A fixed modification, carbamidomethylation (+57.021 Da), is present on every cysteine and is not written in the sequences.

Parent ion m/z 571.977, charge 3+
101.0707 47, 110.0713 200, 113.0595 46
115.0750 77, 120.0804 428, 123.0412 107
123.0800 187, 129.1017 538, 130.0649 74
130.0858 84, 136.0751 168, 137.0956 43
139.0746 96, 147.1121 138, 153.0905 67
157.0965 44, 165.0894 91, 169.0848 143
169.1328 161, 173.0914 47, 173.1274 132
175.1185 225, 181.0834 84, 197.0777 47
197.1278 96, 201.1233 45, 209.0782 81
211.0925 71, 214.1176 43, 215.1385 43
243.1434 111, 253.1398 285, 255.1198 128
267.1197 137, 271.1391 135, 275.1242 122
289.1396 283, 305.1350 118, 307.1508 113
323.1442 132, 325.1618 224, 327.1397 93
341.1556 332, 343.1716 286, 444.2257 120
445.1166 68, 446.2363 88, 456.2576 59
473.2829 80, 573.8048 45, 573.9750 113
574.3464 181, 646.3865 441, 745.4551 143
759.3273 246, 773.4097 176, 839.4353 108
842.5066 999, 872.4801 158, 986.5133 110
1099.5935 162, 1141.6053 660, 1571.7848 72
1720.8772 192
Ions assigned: 175.1185 -> y1, 646.3865 -> y5, 745.4551 -> y6, 842.5066 -> y7, 759.3273 -> b6, 173.0914 -> a2, 444.2257 -> KEW internal
Putative IDs: {"AEDKEWIPVTK[Lactyl]LGR": "40%", "anything else": "60%"}

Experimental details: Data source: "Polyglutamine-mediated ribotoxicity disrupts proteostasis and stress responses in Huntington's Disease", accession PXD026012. Species in the dataset: Homo sapiens and Mus musculus. Recorded for this sample: method: HCD, Orbitrap MS/MS peak list (MaxQuant). Digest: trypsin. Charge deconvolution was applied to those fragments whose charge was readable.